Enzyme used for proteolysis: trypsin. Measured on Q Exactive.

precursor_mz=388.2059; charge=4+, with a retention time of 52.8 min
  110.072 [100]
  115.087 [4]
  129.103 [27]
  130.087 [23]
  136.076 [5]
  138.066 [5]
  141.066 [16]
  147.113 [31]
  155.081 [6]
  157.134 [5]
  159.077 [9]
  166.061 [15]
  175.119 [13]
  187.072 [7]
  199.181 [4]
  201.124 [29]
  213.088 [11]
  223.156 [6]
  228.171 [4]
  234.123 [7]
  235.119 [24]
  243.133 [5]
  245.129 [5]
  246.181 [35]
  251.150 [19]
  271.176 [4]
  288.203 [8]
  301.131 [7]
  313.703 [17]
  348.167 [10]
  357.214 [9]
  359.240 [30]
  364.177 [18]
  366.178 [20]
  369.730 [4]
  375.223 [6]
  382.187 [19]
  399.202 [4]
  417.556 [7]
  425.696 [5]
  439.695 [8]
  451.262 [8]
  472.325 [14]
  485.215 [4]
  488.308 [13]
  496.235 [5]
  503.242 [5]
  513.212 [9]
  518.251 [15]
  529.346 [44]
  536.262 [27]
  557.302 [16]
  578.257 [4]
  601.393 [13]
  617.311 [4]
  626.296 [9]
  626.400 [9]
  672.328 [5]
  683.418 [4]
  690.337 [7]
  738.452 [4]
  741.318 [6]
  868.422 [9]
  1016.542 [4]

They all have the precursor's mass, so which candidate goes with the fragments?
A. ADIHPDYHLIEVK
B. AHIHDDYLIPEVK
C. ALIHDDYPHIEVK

A; ADIHPDYHLIEVK.

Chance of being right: 0.99
Fragment annotation: 110.072 [Imm-H], 129.103 [y1-H2O], 130.087 [y1-NH3], 136.076 [Imm-Y], 147.113 [y1], 159.077 [a2], 187.072 [b2], 228.171 [y2-H2O], 246.181 [y2], 357.214 [y3-H2O], 366.178 [DIH internal], 369.730 [y6^2+], 375.223 [y3], 417.556 [y10^3+], 451.262 [y7^2+], 488.308 [y4], 513.212 [HPDY internal], 557.302 [y9^2+], 601.393 [y5], 626.296 [PDYHL internal], 738.452 [y6], 1016.542 [y8]